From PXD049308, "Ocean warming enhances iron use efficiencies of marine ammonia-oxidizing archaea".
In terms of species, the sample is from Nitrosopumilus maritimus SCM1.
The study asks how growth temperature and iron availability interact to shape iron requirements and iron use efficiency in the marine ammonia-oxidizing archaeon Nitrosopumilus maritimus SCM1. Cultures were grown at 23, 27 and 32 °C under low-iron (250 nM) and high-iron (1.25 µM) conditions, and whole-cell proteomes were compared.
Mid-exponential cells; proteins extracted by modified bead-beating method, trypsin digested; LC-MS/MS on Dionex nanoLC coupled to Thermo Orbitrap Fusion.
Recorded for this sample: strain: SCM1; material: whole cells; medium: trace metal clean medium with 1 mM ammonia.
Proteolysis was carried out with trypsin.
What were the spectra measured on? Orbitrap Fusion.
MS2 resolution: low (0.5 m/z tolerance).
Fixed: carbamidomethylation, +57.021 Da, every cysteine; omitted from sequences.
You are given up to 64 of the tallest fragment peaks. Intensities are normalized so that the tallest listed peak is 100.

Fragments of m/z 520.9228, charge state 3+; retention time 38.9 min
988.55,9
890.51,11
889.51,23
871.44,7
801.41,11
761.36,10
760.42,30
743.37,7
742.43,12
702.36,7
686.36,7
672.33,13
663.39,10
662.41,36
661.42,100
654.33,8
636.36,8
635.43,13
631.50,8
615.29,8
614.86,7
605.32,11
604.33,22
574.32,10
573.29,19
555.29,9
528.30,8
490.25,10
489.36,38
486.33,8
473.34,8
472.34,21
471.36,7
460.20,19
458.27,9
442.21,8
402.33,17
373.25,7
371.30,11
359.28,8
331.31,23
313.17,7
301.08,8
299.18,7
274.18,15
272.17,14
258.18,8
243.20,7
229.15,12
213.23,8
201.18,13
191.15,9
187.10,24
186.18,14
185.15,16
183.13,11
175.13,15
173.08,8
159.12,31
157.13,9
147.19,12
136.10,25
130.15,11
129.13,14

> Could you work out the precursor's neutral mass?
(m/z − 1.00728) × 3 = 1559.747 Da.

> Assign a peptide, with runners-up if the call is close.
DASGEIVEVGDSAGVR
Match probability: 99%

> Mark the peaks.
157.13  y1-H2O
159.12  a2
175.13  y1
187.10  b2
274.18  y2 or b3
402.33  y4
460.20  b5
471.36  y5-H2O
489.36  y5
490.25  y5 M+1
555.29  b6-H2O
573.29  b6
604.33  y6
605.32  y6 M+1
635.43  b14-H2O²⁺ or y13-H2O²⁺
654.33  b7-H2O
661.42  y7
662.41  y7 M+1
672.33  b7
742.43  y8-H2O
760.42  y8
761.36  y8 M+1
801.41  b8
871.44  y9-H2O
889.51  y9
890.51  y9 M+1
988.55  y10

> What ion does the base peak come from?
mz=661.42; ion=y7; description=the last 7 residues (GDSAGVR), charge 1+

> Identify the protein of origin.
Uncharacterized protein (Nmar_1547, A9A4Y9), residues 995 to 1010.